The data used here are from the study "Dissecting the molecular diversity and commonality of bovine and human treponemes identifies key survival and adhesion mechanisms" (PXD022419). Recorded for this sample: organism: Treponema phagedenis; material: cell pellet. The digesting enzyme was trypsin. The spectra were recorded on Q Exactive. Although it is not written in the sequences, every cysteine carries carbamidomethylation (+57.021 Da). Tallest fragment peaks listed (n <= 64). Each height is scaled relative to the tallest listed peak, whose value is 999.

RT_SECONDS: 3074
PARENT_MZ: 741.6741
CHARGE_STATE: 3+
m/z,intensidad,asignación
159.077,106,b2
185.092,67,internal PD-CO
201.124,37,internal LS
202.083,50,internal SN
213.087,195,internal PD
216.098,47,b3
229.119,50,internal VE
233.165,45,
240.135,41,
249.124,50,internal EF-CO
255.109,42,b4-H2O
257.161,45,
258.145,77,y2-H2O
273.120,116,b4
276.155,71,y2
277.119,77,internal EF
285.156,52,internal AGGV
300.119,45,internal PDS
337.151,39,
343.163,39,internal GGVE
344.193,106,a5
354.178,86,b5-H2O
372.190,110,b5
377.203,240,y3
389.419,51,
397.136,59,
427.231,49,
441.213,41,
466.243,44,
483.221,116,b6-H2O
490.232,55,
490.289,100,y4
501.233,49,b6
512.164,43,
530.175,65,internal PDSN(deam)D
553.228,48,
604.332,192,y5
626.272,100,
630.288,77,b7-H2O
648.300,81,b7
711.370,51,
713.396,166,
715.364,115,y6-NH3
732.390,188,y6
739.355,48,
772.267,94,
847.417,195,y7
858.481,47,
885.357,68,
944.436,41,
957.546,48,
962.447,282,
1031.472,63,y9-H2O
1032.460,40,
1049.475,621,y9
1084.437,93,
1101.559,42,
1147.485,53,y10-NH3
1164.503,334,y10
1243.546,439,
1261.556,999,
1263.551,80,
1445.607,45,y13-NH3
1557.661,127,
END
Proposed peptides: {"SAGGVEFLSNPDSN(deam)DQNLTEK": "99%"}
Modified residues: deamidation on N14; Elemental formula: C92H143N25O39; Theoretical neutral mass: 2221.9975 Da; Precursor mass error: +1.3 ppm; Backbone bonds with an ion: 14 of 20; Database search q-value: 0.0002; Neutral mass: 2222.000 Da; Order taken from the database: S1-A2, L8-P11, S13-N14, E20-K21